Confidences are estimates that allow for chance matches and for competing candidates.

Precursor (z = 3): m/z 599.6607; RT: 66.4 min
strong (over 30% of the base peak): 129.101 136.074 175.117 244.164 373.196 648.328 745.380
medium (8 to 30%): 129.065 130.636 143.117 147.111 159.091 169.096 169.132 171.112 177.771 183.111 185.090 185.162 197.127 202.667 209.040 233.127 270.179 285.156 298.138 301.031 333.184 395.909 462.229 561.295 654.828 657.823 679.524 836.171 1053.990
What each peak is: 143.12 a2, 169.10 internal PA, 169.13 internal VP-CO, 171.11 b2, 175.12 y1, 185.09 internal SP, 197.13 internal VP, 270.18 b3, 333.18 y3, 373.20 y7^2, 462.23 y4, 561.30 y5, 648.33 y6, 745.38 y7
Match: VAVVTDLSPAVPSVEASR
Confidence in the match: fairly high, 90%
Modifications: none
Protein match: histidine kinase (NITMOv2_3002, A0A0K2GFP7)
Location: 539-556
Organism: Nitrospira moscoviensis
Neutral mass: 1795.960 Da
Order taken from the database: V1-A2, V4-V11, A16-S17

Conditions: The biological source of the sample is Nitrospira moscoviensis. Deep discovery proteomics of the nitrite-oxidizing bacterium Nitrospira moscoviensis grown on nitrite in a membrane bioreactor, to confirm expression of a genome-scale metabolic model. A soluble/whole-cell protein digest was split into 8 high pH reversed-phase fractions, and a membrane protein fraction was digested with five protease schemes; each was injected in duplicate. Sample details: run type: fraction series; strain: M-1; genome: NZ_CP011801.1; material: cells; medium: NOB mineral salts medium with nitrite; setting: membrane bioreactor, steady state; extract: soluble protein fraction, high pH reversed-phase fractionated; fraction: high pH fraction 5. The protease used was trypsin. Recorded on Q Exactive.